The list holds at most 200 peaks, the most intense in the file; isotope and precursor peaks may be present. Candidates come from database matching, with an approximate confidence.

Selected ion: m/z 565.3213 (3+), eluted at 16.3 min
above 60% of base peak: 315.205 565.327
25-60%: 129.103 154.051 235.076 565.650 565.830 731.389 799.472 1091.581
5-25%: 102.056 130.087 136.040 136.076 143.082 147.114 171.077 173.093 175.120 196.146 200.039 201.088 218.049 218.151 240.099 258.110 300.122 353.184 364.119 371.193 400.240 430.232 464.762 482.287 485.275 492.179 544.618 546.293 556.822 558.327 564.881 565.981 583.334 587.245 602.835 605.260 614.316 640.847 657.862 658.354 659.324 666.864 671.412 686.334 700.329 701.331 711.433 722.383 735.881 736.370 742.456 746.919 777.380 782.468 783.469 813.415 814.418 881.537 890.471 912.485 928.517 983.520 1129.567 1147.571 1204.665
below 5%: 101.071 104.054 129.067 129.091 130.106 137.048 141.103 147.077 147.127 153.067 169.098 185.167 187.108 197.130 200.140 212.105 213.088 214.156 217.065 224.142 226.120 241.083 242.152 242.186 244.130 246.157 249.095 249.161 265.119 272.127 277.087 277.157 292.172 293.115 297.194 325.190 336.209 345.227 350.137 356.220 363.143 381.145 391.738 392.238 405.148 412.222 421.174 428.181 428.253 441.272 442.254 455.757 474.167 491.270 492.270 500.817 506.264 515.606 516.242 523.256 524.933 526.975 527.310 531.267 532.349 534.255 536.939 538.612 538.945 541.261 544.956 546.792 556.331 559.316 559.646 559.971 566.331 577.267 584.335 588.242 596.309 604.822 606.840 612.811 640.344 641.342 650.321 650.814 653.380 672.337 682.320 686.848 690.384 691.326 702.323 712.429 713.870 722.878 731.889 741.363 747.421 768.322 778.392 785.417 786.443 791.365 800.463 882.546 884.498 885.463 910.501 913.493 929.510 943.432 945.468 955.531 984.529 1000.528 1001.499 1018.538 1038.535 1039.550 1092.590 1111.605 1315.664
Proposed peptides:
* DREDALLVAKTHGLR (probable)
Modifications: none; Precursor mass error: +8.8 ppm; Precursor neutral mass: 1692.942 Da; Order taken from the database: R2-A5, G13-L14
Fragment annotation: 102.056 -> imm E, 175.120 -> y1, 292.172 -> y5²⁺, 345.227 -> y3, 356.220 -> y6²⁺, 391.738 -> y7²⁺, 392.238 -> y7²⁺ 13C, 441.272 -> y8²⁺, 482.287 -> y4, 526.975 -> y14³⁺, 527.310 -> y14³⁺ 13C, 559.316 -> precursor-H2O³⁺, 559.646 -> precursor-H2O³⁺ 13C, 583.334 -> y5, 584.335 -> y5 13C, 587.245 -> b5, 588.242 -> b5 13C, 606.840 -> b11²⁺, 672.337 -> a6, 682.320 -> b6-H2O, 700.329 -> b6, 701.331 -> b6 13C, 711.433 -> y6, 782.468 -> y7, 783.469 -> y7 13C, 785.417 -> a7, 813.415 -> b7, 814.418 -> b7 13C, 881.537 -> y8, 882.546 -> y8 13C, 912.485 -> b8, 913.493 -> b8 13C, 955.531 -> a9, 983.520 -> b9, 984.529 -> b9 13C
Probably mixed in: SM(ox)EQIYEGAIKDPAK, charge 3, m/z 565.95; its peaks: 147.114 -> y1, 218.151 -> y2, 235.076 -> b2, 315.205 -> y3, 364.119 -> b3, 430.232 -> y4, 492.179 -> b4, 558.327 -> y5, 605.260 -> b5, 671.412 -> y6, 742.456 -> y7, 799.472 -> y8, 928.517 -> y9, 1091.581 -> y10, 1204.665 -> y11

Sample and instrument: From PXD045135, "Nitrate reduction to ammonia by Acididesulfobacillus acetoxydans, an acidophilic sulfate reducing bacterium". Sample organism: Acididesulfobacillus acetoxydans. The sample: strain: DSM 29876; material: cells; medium: anoxic basal medium with glycerol and yeast extract; time: mid-exponential phase; treatment: sulfate as electron acceptor (20 mM sulfate). Protease for the digest: trypsin. These are HCD spectra acquired on Orbitrap Exploris 480.